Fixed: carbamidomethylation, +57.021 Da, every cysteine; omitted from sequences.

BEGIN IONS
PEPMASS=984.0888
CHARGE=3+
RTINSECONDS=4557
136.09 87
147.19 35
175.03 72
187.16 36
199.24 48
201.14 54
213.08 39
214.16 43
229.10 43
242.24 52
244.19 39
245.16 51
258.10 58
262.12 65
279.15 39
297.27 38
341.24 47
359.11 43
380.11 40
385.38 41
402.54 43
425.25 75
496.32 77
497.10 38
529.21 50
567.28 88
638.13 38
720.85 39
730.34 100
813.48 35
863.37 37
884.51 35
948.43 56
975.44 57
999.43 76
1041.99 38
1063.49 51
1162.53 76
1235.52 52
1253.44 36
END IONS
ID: DAYSFHTSQESLQETYDAM[+15.9949]YAAYSR
Match probability: 99%
Mods: oxidation on M19
Formula: C128H180N32O47S
Bond coverage: 11 of 24
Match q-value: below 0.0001
Residues whose order the peaks leave open: D1-A2, Y3-S11, L12-T15, A18-M19
Peak identities: 136.09 [immonium Y] | 175.03 [y1] | 187.16 [b2] | 213.08 [y3^2] | 262.12 [y2] | 425.25 [y3] | 496.32 [y4] | 567.28 [y5] | 730.34 [y6] | 863.37 [b15^2] | 948.43 [y8] | 1063.49 [y9] | 1235.52 [b11-H2O] | 1253.44 [b11]

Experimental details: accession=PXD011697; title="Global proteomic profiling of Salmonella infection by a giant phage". Taxonomy: Salmonella phage SPN3US. The sample: material: cells; medium: M9CA medium with glucose. The protein sample was treated with trypsin for digestion. The experiment used Orbitrap Fusion Lumos as its mass spectrometer. MS2 resolution: low (0.5 m/z tolerance).